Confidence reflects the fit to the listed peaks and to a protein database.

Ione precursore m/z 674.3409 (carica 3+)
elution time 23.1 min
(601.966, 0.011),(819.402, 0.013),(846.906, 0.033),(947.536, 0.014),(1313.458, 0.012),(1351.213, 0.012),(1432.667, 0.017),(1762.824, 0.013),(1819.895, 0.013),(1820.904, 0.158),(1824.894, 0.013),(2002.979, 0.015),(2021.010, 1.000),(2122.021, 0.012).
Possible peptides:
  SLKELQEMDKDDESLIK (strong, 90%)
Elemental formula: C85H145N21O33S
Theoretical neutral mass: 2020.0034 Da
Bond coverage: 4 of 16
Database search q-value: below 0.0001
Neutral mass: 2020.001 Da
Annotation: {"819.402": "y7", "846.906": "y14++", "1432.667": "b12", "1820.904": "y15", "2021.010": "precursor"}

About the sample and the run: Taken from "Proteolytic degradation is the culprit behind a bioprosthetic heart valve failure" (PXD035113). Taxonomy: Homo sapiens. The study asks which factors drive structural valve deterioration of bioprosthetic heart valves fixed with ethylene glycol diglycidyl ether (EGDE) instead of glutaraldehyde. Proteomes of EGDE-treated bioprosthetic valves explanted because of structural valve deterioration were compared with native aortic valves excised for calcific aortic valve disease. Digestion was done with trypsin. The instrument was maXis.